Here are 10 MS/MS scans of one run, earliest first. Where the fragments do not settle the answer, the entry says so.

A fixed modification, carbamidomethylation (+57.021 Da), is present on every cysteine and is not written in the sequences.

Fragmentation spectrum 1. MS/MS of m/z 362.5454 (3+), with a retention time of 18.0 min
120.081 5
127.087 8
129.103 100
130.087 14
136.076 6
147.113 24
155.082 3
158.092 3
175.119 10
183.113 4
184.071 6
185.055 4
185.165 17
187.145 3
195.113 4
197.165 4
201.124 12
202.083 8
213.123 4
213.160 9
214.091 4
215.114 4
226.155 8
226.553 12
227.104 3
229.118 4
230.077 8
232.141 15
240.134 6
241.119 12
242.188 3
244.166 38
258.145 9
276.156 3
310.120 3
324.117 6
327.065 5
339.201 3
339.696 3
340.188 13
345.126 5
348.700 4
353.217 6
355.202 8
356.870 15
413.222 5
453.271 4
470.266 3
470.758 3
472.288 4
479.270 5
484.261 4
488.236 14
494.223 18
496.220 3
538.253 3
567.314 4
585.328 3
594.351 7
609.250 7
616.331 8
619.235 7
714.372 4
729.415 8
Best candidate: KDLESGVIPK, probability 55%; alternatively none of these, probability 45%
Assignments:
120.081 5 ?
127.087 8 ?
129.103 100 y1-18
130.087 14 y1-17
136.076 6 ?
147.113 24 y1
155.082 3 ?
158.092 3 ?
175.119 10 ?
183.113 4 ?
184.071 6 ?
185.055 4 ?
185.165 17 ?
187.145 3 ?
195.113 4 ?
197.165 4 ?
201.124 12 ?
202.083 8 ?
213.123 4 ?
213.160 9 ?
214.091 4 ?
215.114 4 ?
226.155 8 y2-18
226.553 12 ?
227.104 3 b2-17
229.118 4 ?
230.077 8 ?
232.141 15 ?
240.134 6 ?
241.119 12 ?
242.188 3 ?
244.166 38 y2
258.145 9 ?
276.156 3 ?
310.120 3 ?
324.117 6 ?
327.065 5 ?
339.201 3 b3-18
339.696 3 ?
340.188 13 b3-17
345.126 5 ?
348.700 4 ?
353.217 6 ?
355.202 8 ?
356.870 15 parent-17^3+
413.222 5 b8-17^2+
453.271 4 ?
470.266 3 b9^2+
470.758 3 y9-17^2+
472.288 4 ?
479.270 5 y9^2+
484.261 4 ?
488.236 14 ?
494.223 18 ?
496.220 3 ?
538.253 3 ?
567.314 4 ?
585.328 3 ?
594.351 7 ?
609.250 7 ?
616.331 8 ?
619.235 7 ?
714.372 4 ?
729.415 8 y7

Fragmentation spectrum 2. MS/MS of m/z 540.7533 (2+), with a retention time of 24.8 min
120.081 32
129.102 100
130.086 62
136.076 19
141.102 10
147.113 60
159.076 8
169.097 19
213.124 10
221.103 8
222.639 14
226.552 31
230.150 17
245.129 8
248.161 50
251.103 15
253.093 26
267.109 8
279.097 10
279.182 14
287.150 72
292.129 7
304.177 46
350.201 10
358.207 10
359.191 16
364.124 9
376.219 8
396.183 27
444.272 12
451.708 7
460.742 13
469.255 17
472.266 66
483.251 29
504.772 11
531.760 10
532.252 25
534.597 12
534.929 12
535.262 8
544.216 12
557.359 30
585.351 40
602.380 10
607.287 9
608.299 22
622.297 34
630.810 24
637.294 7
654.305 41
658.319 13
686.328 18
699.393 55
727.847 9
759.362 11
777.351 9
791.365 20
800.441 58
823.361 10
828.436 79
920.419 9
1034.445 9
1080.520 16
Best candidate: unassigned
Seems to contain ions of: FRPAINEHDYQTK, 3+, precursor 540.27. Ions: y1 147.11, y2 248.16, b2 304.18, y3 376.22, b4 472.27, b5 585.35, y5 654.31, b6 699.39, y6 791.37, b7 828.44, b9 1080.52

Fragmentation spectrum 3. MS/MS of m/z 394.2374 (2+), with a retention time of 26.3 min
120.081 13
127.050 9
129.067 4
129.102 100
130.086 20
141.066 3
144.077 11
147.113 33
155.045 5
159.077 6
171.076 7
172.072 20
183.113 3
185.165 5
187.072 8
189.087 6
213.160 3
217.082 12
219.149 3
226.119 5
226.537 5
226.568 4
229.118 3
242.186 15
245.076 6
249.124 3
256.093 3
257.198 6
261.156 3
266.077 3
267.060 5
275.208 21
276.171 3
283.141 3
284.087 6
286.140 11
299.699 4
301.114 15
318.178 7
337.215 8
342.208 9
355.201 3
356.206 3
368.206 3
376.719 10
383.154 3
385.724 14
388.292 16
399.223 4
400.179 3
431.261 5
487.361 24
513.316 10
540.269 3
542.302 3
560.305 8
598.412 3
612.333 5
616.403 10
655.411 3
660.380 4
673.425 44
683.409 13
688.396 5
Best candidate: no peptide assigned

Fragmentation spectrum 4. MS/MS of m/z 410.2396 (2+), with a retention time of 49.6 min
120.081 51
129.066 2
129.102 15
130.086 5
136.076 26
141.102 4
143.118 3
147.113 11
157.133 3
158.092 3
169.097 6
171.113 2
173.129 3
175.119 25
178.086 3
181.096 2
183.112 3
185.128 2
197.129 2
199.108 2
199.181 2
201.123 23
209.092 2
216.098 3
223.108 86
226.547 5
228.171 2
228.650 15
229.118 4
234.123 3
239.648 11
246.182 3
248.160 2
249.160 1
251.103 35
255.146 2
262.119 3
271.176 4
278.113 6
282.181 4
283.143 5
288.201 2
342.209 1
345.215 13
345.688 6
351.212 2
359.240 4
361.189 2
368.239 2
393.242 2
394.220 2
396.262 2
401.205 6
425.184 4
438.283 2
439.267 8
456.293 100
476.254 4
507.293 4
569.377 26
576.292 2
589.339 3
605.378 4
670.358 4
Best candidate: SYIPALR, probability 80%; alternatively none of these, probability 20%
Assignments:
120.081 51 ?
129.066 2 ?
129.102 15 ?
130.086 5 ?
136.076 26 immonium Y
141.102 4 PA-28 internal
143.118 3 ?
147.113 11 ?
157.133 3 AL-28 internal
158.092 3 y1-17
169.097 6 PA internal
171.113 2 ?
173.129 3 ?
175.119 25 y1
178.086 3 ?
181.096 2 ?
183.112 3 ?
185.128 2 AL internal
197.129 2 ?
199.108 2 ?
199.181 2 ?
201.123 23 ?
209.092 2 ?
216.098 3 ?
223.108 86 a2
226.547 5 ?
228.171 2 ?
228.650 15 y4^2+
229.118 4 ?
234.123 3 ?
239.648 11 ?
246.182 3 ?
248.160 2 ?
249.160 1 ?
251.103 35 b2
255.146 2 ?
262.119 3 ?
271.176 4 y2-17
278.113 6 ?
282.181 4 IPA internal
283.143 5 ?
288.201 2 y2
342.209 1 ?
345.215 13 ?
345.688 6 ?
351.212 2 ?
359.240 4 y3
361.189 2 ?
368.239 2 ?
393.242 2 ?
394.220 2 ?
396.262 2 ?
401.205 6 ?
425.184 4 ?
438.283 2 y4-18
439.267 8 y4-17
456.293 100 y4
476.254 4 ?
507.293 4 ?
569.377 26 y5
576.292 2 ?
589.339 3 ?
605.378 4 ?
670.358 4 ?

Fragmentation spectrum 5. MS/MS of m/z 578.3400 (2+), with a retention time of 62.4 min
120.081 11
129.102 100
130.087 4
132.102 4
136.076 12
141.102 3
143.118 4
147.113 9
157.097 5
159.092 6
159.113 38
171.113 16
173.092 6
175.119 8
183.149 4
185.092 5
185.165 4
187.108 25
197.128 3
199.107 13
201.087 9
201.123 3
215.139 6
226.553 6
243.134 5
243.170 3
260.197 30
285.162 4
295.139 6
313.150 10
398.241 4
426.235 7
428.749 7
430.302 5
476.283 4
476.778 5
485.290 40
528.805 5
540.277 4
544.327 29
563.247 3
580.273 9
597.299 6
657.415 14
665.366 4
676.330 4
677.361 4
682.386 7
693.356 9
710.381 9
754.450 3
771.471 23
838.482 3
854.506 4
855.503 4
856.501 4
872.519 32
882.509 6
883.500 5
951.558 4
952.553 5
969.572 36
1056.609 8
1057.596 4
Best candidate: no peptide assigned

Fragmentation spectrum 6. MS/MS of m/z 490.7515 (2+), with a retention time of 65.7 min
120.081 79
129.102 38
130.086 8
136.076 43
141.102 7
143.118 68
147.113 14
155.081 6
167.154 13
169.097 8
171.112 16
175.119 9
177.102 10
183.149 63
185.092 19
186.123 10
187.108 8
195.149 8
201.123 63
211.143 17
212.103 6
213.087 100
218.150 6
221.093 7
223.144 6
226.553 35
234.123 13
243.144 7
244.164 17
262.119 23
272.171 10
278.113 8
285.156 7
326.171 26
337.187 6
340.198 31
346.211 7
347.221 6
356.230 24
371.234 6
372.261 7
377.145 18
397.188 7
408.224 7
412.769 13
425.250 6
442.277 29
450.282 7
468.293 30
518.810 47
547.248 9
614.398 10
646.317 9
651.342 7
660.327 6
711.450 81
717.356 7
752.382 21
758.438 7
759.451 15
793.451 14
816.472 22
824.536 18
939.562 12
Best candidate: DITFDELK, probability 45%; alternatively none of these, probability 55%
Assignments:
120.081 79 immonium F
129.102 38 y1-18
130.086 8 y1-17
136.076 43 ?
141.102 7 ?
143.118 68 ?
147.113 14 y1
155.081 6 ?
167.154 13 ?
169.097 8 ?
171.112 16 ?
175.119 9 ?
177.102 10 ?
183.149 63 ?
185.092 19 ?
186.123 10 ?
187.108 8 ?
195.149 8 ?
201.123 63 a2
211.143 17 ?
212.103 6 ?
213.087 100 ?
218.150 6 ?
221.093 7 ?
223.144 6 ?
226.553 35 ?
234.123 13 ?
243.144 7 ?
244.164 17 ?
262.119 23 ?
272.171 10 ?
278.113 8 ?
285.156 7 ?
326.171 26 y5^2+
337.187 6 ?
340.198 31 ?
346.211 7 ?
347.221 6 ?
356.230 24 ?
371.234 6 y3-18
372.261 7 ?
377.145 18 ?
397.188 7 ?
408.224 7 ?
412.769 13 ?
425.250 6 ?
442.277 29 ?
450.282 7 ?
468.293 30 ?
518.810 47 ?
547.248 9 ?
614.398 10 ?
646.317 9 ?
651.342 7 y5
660.327 6 ?
711.450 81 ?
717.356 7 ?
752.382 21 y6
758.438 7 ?
759.451 15 ?
793.451 14 ?
816.472 22 ?
824.536 18 ?
939.562 12 ?
Probably mixed in: YGGFIPGIR, 2+, precursor 490.27. Ions: y1 175.12, b2 221.09, b3 278.11, y4 442.28, y7 759.45, y8 816.47

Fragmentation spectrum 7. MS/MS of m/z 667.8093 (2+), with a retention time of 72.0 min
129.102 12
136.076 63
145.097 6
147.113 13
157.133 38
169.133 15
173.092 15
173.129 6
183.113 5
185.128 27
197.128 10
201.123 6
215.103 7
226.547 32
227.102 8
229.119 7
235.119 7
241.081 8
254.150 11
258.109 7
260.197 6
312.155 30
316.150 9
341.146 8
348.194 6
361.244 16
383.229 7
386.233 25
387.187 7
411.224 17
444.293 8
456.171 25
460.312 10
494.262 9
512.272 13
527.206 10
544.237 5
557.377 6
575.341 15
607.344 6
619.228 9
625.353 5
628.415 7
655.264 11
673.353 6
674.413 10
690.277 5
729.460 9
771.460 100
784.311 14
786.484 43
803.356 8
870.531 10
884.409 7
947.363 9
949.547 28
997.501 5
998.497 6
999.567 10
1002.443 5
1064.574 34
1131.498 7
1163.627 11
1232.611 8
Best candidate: none found

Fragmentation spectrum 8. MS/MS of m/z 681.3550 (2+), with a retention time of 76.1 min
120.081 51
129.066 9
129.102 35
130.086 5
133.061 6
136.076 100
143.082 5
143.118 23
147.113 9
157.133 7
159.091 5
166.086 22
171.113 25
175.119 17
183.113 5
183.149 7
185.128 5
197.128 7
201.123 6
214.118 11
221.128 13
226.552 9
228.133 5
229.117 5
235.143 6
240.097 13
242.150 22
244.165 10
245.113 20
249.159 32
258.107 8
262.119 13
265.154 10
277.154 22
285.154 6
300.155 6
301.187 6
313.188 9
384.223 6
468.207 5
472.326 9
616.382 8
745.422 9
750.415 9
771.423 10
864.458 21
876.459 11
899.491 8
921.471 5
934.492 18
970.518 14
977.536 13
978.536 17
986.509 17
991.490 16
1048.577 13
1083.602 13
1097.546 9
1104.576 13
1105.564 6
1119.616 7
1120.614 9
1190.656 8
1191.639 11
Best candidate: unidentified

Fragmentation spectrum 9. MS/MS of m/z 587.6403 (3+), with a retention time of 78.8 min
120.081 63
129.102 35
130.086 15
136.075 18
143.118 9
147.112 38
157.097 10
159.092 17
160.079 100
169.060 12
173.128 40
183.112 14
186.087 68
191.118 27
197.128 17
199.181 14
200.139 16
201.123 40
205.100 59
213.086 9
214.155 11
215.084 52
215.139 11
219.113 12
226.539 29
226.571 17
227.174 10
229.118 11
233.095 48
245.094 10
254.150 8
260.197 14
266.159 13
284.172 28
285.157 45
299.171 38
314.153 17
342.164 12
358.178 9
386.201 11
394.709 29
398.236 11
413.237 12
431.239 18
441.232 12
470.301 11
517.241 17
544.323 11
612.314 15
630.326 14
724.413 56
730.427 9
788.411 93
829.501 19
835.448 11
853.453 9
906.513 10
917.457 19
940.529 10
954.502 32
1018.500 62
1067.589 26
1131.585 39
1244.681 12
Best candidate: MTVGQILTEPM[+15.9949]LFHK, probability 99%
Calculated monoisotopic mass: 1759.9001 Da; Precursor mass error: -0.6 ppm
Assignments:
120.081 63 immonium F
129.102 35 y1-18
130.086 15 y1-17
136.075 18 ?
143.118 9 ?
147.112 38 y1
157.097 10 VG internal
159.092 17 ?
160.079 100 ?
169.060 12 ?
173.128 40 TV-28 internal
183.112 14 TV-18 internal
186.087 68 GQ internal
191.118 27 ?
197.128 17 LT-18 internal
199.181 14 IL-28 internal
200.139 16 ?
201.123 40 TV internal
205.100 59 a2
213.086 9 ?
214.155 11 ?
215.084 52 b2-18
215.139 11 LT internal
219.113 12 ?
226.539 29 ?
226.571 17 ?
227.174 10 IL internal
229.118 11 ?
233.095 48 b2
245.094 10 PM[+15.9949] internal
254.150 8 ?
260.197 14 ?
266.159 13 y2-18
284.172 28 y2
285.157 45 VGQ internal
299.171 38 GQI internal
314.153 17 b3-18
342.164 12 ?
358.178 9 PM[+15.9949]L internal
386.201 11 TVGQ internal
394.709 29 y6^2+
398.236 11 VGQI internal
413.237 12 ?
431.239 18 y3
441.232 12 LTEP internal
470.301 11 ?
517.241 17 b5
544.323 11 y4
612.314 15 b6-18
630.326 14 b6
724.413 56 y6-64
730.427 9 ?
788.411 93 y6
829.501 19 ?
835.448 11 ?
853.453 9 y7-64
906.513 10 ?
917.457 19 y7
940.529 10 ?
954.502 32 y8-64
1018.500 62 y8
1067.589 26 y9-64
1131.585 39 y9
1244.681 12 ?

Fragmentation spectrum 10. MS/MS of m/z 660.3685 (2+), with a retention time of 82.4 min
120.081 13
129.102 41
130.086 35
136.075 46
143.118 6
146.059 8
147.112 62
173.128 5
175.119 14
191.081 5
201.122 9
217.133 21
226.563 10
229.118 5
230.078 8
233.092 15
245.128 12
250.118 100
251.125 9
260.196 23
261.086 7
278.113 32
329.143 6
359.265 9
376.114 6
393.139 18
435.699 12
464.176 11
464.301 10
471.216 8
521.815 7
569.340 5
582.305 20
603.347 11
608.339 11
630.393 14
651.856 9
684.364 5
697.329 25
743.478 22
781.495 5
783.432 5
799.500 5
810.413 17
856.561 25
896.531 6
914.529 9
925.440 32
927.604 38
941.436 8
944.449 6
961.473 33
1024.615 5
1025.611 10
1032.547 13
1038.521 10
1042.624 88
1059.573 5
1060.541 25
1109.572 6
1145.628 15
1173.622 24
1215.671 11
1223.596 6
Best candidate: unassigned

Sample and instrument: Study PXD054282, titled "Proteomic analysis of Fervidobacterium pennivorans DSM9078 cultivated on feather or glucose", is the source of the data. The sample was obtained from Fervidobacterium pennivorans DSM 9078. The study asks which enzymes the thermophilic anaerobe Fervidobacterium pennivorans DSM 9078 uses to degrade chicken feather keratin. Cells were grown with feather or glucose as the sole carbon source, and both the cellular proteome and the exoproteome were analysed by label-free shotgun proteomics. Proteins were extracted by bead-beating, briefly run into SDS-PAGE as a single band, alkylated and digested with trypsin. Peptides were analysed on an Orbitrap Exploris 480 in data-dependent mode and quantified by spectral counting. Enzymatic digestion was performed using trypsin. Instrument used: Orbitrap Exploris 480.